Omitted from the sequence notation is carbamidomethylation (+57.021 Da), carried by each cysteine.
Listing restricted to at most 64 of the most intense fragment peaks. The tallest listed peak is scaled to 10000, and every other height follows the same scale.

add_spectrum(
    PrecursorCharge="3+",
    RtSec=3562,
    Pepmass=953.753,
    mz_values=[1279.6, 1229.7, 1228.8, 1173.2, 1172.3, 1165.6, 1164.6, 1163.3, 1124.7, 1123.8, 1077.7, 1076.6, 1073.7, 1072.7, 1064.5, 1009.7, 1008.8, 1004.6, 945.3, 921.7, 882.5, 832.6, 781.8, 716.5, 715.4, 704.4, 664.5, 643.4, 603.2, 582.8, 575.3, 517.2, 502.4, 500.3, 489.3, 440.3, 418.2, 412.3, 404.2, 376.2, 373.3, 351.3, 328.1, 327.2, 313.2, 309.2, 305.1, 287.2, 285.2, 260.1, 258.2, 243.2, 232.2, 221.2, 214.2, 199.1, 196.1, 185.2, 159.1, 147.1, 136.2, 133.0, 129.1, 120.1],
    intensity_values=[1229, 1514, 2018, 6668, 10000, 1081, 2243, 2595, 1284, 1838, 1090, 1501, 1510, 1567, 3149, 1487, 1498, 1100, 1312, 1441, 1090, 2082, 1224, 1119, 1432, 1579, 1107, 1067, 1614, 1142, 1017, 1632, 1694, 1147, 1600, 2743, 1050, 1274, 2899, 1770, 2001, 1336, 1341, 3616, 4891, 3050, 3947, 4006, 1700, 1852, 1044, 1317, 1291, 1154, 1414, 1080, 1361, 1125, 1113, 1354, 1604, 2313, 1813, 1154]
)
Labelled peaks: 1172.3 -> y20^2; 287.2 -> b3-H2O; 305.1 -> b3; 309.2 -> y5^2; 404.2 -> b4; 1164.6 -> y10; 832.6 -> y7; 1228.8 -> y21^2; 373.3 -> y3; 260.1 -> y2; 1123.8 -> y19^2; 129.1 -> y1-H2O; 376.2 -> a4; 502.4 -> y4; 517.2 -> b5; 489.3 -> a5; 704.4 -> y6; 1008.8 -> y17^2; 715.4 -> b7; 147.1 -> y1; 243.2 -> y2-NH3; 1279.6 -> y11; 781.8 -> y20^3 or b14-H2O^2; 120.1 -> Imm-F; 582.8 -> y10^2; 1004.6 -> y9; 1165.6 -> y10+i
Best hit: GSCVLPTQICDFSDDCGDKSDELLK [99%]
Chemical formula: C117H187N31O46S3
Theoretical neutral mass: 2858.2409 Da
Intensity explained: 47%
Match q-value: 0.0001
Source protein: MAM and LDL-receptor class A domain-containing protein 1-like (A0A913XHN7)
Protein's organism: Exaiptasia diaphana

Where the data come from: Derived from Exaiptasia diaphana. The sample: material: host tissue fraction (symbionts removed). Peptides were generated by digestion with trypsin. Acquisition details: instrument Orbitrap Fusion Lumos, fragmentation HCD. Fragment m/z values are accurate only to about 0.5.